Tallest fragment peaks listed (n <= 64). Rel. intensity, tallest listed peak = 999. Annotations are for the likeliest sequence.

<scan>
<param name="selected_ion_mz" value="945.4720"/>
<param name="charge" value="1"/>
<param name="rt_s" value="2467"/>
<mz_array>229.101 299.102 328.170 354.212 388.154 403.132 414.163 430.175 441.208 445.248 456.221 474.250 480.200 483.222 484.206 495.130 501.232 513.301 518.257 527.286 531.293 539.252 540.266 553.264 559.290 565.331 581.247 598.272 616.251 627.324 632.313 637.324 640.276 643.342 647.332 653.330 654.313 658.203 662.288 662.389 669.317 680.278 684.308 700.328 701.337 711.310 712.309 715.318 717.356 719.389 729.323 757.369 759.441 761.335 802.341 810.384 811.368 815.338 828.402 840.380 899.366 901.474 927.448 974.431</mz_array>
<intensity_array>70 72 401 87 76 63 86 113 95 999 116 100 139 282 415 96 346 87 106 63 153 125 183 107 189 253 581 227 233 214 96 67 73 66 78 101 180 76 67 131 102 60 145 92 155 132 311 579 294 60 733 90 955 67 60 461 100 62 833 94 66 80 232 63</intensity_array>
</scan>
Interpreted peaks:
445.25 → y4
559.29 → y5
761.34 → y7
501.23 → b5
598.27 → b6
729.32 → b7
828.40 → b8
483.22 → b5-H2O
484.21 → b5-NH3
581.25 → b6-NH3
711.31 → b7-H2O
712.31 → b7-NH3
810.38 → b8-H2O
811.37 → b8-NH3
701.34 → a7
927.45 → precursor-H2O
229.10 → internal PM
328.17 → internal PMV
414.16 → internal DSNP
430.18 → internal SNPM
Candidate: IADSNPMVV
Certainty: 0.99
Molecular formula: C40H68N10O14S | Calculated mass: 944.4637 Da | Precursor mass error: +1.1 ppm | Explained intensity: 52% | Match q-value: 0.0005 | Organism: Homo sapiens | Observed mass: 944.465 Da | Residues whose order the peaks leave open: I1-A2, D3-S4
Apparently also in the isolation window: DAPPPPAAPL (1+, m/z 945.51): y6 565.33, y7 662.39, b8 717.36, y8 759.44

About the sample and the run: Species of origin: Homo sapiens. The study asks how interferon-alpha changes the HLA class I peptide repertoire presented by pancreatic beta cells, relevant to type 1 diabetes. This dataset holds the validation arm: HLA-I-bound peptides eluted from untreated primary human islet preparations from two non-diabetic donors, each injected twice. Experimental condition: material: pancreatic islets; clinical group: non-diabetic donor; treatment: none (untreated); extract: HLA class I-bound peptides (W6/32 immunoprecipitation). Protease digestion: not performed. The spectra were recorded on timsTOF SCP.